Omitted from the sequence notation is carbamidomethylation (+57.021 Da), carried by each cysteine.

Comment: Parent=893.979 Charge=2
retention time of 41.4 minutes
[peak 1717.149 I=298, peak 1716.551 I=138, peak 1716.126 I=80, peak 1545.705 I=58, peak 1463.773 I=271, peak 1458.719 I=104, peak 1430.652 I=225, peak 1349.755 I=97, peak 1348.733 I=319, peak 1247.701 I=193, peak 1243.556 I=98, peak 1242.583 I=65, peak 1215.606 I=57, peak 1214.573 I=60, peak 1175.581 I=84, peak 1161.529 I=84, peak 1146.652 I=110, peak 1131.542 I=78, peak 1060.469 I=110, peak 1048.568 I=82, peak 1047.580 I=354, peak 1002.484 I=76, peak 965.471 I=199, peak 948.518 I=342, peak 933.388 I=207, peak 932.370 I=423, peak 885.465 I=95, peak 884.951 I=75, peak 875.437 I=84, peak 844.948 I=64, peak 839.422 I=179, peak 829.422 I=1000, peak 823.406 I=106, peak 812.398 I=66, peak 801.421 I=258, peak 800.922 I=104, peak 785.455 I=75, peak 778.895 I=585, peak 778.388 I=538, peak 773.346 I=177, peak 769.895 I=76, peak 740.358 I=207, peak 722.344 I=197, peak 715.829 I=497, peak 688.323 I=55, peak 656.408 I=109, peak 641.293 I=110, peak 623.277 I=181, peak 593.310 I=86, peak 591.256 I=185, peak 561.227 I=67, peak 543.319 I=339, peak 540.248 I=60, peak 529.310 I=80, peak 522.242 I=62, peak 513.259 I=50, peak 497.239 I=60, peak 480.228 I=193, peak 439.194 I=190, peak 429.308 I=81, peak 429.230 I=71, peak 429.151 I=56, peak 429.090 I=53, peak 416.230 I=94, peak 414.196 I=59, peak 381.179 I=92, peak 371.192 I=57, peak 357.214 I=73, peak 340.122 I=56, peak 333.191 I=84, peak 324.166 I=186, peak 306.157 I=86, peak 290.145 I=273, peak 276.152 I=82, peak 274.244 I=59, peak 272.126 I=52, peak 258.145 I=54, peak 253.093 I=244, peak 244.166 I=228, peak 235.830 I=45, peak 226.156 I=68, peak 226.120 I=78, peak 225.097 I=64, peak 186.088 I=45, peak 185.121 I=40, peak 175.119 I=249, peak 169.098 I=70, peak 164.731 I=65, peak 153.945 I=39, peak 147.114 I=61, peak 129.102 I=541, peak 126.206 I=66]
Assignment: VSHDTTVVYELGNKPK
Est. probability: 90%
Calculated mass: 1785.9261 Da
Backbone bonds with an ion: 12 of 15
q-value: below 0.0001
Order not fixed by the main ion series: V1-S2, G12-K14
What each peak is: 147.114 -> y1; 244.166 -> y2; 543.319 -> y5; 656.408 -> y6; 785.455 -> y7; 948.518 -> y8; 1047.580 -> y9; 1146.652 -> y10; 1247.701 -> y11; 1348.733 -> y12; 1463.773 -> y13; 800.922 -> y14^2+; 324.166 -> b3; 439.194 -> b4; 540.248 -> b5; 641.293 -> b6; 740.358 -> b7; 839.422 -> b8; 1002.484 -> b9; 1131.542 -> b10; 129.102 -> y1-H2O; 226.156 -> y2-H2O; 169.098 -> b2-H2O; 306.157 -> b3-H2O; 623.277 -> b6-H2O; 722.344 -> b7-H2O; 812.398 -> b15-NH3^2+; 884.951 -> parent-H2O^2+; 885.465 -> parent-NH3^2+; 414.196 -> internal-ELGN
Probably co-isolated: IKDPTATKPEDWDDR [z=2] - 175.119 -> y1; 290.145 -> y2; 357.214 -> b3; 591.256 -> y4; 932.370 -> y7; 1060.469 -> y8; 1430.652 -> y12

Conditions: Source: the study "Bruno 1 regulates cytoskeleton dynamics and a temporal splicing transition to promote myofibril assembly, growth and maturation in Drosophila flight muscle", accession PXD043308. The biological source of the sample is Drosophila melanogaster. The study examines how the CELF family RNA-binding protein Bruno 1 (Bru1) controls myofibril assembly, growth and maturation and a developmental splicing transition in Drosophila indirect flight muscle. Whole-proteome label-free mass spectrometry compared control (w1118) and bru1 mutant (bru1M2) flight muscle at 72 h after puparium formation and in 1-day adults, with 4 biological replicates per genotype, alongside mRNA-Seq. Sample details: material: flight muscle. The sample was digested using trypsin. Recorded with HCD fragmentation (instrument: Q Exactive HF).